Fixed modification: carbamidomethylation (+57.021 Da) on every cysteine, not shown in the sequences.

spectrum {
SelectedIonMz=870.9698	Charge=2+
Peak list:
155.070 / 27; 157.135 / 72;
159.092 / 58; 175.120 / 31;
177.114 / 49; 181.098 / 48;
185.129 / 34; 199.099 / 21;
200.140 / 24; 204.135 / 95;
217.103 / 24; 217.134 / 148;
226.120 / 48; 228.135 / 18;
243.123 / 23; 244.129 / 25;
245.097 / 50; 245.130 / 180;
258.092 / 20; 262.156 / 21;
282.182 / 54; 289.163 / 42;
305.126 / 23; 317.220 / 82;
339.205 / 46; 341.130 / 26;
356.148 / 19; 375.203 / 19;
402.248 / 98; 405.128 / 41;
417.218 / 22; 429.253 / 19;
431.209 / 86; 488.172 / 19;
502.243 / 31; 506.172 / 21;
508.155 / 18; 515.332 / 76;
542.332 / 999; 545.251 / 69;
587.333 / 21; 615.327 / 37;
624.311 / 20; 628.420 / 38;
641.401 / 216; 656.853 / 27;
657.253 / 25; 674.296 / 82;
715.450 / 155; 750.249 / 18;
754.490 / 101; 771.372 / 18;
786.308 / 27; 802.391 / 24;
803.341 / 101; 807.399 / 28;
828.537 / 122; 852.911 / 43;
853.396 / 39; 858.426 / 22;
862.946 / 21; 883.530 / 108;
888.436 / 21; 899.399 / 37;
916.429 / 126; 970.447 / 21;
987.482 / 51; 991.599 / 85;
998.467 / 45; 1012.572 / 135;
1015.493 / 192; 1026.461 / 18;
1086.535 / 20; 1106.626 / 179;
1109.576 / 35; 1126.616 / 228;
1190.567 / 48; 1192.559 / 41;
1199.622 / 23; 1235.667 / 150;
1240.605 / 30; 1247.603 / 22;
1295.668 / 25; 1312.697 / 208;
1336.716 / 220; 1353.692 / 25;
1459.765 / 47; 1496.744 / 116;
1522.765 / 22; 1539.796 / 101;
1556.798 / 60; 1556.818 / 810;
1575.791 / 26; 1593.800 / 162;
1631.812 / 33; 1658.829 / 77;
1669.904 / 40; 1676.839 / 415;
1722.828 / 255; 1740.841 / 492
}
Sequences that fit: no peptide assigned

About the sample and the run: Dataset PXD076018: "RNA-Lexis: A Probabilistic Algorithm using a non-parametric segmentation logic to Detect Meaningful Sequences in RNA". Origin (species): Homo sapiens. The proteins had been digested by trypsin. Mass spectrometer used: Orbitrap Exploris 480. Peaks come from MaxQuant's processed lists, in which most multiply charged fragments are given as 1+.